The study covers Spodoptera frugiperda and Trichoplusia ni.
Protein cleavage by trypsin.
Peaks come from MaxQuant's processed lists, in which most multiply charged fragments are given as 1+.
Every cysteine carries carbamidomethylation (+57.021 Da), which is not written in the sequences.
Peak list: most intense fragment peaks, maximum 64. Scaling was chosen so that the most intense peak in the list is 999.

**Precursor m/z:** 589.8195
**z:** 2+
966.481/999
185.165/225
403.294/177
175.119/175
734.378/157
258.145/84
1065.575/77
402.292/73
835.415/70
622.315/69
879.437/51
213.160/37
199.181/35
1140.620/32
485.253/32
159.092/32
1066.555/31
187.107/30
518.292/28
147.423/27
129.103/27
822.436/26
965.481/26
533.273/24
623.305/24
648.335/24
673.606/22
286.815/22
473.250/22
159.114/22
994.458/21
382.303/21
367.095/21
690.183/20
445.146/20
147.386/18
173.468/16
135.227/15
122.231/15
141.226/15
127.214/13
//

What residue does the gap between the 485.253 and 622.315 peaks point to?
Spacing 137.062 -> histidine (H), residue mass 137.059.

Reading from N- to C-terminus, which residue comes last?
R (arginine).

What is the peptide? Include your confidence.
{"IVSGSLHYFR": "confident"}

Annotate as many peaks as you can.
159.114 -> int VS-CO | 175.119 -> y1 | 185.165 -> a2 | 187.107 -> int VS | 213.160 -> b2 | 258.145 -> int GSL | 485.253 -> y3 | 533.273 -> y9^2 | 622.315 -> y4 | 822.436 -> y6 | 879.437 -> y7 | 966.481 -> y8

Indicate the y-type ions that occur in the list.
y1, y3, y4, y6, y7, y8 and y9.